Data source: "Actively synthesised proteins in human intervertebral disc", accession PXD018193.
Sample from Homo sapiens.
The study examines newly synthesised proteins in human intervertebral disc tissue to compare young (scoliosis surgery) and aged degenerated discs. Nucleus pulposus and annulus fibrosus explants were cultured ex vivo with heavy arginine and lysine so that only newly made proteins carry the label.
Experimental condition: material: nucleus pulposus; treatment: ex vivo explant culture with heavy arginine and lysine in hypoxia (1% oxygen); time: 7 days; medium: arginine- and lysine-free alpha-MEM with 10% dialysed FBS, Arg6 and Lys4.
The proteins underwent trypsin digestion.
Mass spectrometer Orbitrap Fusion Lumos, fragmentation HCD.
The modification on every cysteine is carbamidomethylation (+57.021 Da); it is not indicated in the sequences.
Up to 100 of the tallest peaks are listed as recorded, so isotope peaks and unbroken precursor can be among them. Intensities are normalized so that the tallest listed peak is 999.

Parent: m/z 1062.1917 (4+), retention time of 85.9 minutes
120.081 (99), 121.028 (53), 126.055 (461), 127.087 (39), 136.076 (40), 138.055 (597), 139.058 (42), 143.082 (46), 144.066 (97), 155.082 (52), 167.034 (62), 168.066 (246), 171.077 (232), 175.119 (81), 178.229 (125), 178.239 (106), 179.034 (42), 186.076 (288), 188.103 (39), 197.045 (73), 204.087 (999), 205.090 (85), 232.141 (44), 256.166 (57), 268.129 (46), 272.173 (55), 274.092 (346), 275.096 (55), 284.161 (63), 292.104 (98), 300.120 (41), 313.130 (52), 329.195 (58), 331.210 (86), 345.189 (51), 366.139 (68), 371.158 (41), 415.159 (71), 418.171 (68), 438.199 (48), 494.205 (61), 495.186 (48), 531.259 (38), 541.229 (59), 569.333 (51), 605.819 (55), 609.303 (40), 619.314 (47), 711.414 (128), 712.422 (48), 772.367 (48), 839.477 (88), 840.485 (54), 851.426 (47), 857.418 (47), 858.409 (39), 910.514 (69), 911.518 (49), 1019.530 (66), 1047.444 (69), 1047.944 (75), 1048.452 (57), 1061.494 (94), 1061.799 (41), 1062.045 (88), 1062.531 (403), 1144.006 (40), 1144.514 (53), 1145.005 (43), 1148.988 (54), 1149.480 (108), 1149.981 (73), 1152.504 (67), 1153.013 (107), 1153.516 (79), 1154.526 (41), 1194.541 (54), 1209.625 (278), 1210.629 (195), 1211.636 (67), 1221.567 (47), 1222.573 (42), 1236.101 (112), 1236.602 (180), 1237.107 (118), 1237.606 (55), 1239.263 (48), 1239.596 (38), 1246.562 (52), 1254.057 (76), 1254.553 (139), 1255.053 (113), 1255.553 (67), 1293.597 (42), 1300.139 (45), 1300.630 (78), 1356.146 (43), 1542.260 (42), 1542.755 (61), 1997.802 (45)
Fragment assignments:
- y1, 175.119
- y2, 232.141
- y3, 331.210
- y5, 609.303
- y6, 772.367
- y10, 1221.567
- y17²⁺, 1047.444
- oxonium HexNAc fragment, 138.055
- oxonium HexNAc fragment, 144.066
- oxonium HexNAc-2H2O, 168.066
- oxonium HexNAc-H2O, 186.076
- oxonium HexNAc, 204.087
- oxonium HexHexNAc, 366.139
- Y0²⁺, 1152.504
- Y1²⁺, 1254.057
- internal YYDV, 541.229
- immonium F, 120.081
- immonium Y, 136.076
- oxonium HexNAc fragment iso1, 139.058
- oxonium HexNAc iso1, 205.090
- y17²⁺ iso1, 1047.944
- y17²⁺ iso2, 1048.452
- Y0²⁺ iso1, 1153.013
- Y0²⁺ iso2, 1153.516
- y10 iso1, 1222.573
- Y1²⁺ iso1, 1254.553
- Y1²⁺ iso2, 1255.053
- Y1²⁺ iso3, 1255.553
Putative IDs:
#1 LPHDCFQNATNSFYYDVGR with an N-glycan of about 1940 Da, composition not settled, taking the precursor as the M+2 isotope peak (90%)
Measured neutral mass: 4244.738 Da